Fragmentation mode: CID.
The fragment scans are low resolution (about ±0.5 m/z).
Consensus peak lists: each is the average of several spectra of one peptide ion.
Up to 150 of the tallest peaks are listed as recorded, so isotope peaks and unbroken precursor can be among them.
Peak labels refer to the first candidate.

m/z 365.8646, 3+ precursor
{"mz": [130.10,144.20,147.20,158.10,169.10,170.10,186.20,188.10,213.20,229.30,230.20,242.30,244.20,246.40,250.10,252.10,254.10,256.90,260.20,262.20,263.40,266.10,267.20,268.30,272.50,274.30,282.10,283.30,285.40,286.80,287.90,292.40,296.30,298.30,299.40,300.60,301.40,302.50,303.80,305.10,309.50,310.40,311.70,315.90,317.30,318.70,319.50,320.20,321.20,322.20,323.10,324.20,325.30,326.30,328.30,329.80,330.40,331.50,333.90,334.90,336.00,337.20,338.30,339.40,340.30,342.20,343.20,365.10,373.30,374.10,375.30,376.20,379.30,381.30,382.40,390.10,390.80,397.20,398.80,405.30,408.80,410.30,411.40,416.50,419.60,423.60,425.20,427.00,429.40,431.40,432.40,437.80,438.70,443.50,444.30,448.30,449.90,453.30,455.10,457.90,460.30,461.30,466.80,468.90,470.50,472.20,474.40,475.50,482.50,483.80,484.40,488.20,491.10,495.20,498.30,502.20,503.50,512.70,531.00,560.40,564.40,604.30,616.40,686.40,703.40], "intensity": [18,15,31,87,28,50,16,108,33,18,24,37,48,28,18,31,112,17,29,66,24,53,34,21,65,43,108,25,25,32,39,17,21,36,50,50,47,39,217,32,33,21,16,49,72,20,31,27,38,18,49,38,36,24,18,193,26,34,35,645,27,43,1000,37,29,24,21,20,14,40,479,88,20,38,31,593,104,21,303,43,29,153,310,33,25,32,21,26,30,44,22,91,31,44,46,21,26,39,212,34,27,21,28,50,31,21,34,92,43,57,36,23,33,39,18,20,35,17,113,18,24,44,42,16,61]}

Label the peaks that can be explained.
| m/z | ion |
|---|---|
| 147.20 | y1 |
| 262.20 | y2 |
| 375.30 | y3 |
| 188.10 | y3^2 |
| 474.40 | y4 |
| 334.90 | y6^2 |
| 398.80 | y7^2 |
| 455.10 | y8^2 |
| 475.50 | b9^2 |
| 282.10 | b3-H2O |
| 410.30 | b4-H2O |
| 376.20 | y3+i |

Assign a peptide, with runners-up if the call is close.
1. EGLQHGVLDK | 0.99

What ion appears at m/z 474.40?
m/z 474.40 is assigned as y4, that is, the last 4 residues (VLDK), charge 1+.